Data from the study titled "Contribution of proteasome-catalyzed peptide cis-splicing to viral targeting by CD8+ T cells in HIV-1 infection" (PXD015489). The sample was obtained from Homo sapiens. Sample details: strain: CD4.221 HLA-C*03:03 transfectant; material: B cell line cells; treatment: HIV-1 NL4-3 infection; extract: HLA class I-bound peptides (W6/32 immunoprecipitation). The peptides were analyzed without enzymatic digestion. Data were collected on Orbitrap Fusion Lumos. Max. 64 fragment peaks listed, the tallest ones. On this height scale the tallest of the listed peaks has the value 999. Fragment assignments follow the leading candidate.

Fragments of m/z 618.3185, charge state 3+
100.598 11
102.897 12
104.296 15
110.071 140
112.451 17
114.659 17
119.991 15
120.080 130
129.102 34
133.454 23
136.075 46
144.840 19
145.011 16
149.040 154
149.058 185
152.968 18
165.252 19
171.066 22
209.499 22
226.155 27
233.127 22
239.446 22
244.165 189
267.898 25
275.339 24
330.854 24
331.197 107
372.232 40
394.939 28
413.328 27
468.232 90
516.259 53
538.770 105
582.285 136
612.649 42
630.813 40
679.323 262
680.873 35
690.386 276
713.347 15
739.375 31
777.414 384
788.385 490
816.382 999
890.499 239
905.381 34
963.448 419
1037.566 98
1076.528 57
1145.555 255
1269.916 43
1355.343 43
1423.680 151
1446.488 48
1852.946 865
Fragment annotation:
m/z 244.165: y2
m/z 331.197: y3
m/z 690.386: y6
m/z 777.414: y7
m/z 890.499: y8
m/z 1037.566: y9
m/z 516.259: b4
m/z 679.323: b5
m/z 816.382: b6
m/z 963.448: b7
m/z 1076.528: b8
m/z 538.770: b8^2+
m/z 582.285: b9^2+
m/z 630.813: b10^2+
m/z 1423.680: b11
m/z 129.102: y1-H2O
m/z 226.155: y2-H2O
m/z 1145.555: b9-H2O
m/z 788.385: a6
m/z 1852.946: precursor
m/z 110.071: immonium H
m/z 120.080: immonium F
m/z 136.075: immonium Y
Candidate: MRVEYHFLSPYVSPK - very strong
Modifications: none; Elemental formula: C87H129N21O22S; Calculated mass: 1851.9342 Da; Mass error: -0.3 ppm; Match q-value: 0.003; Residues whose order the peaks leave open: M1-E4, P14-K15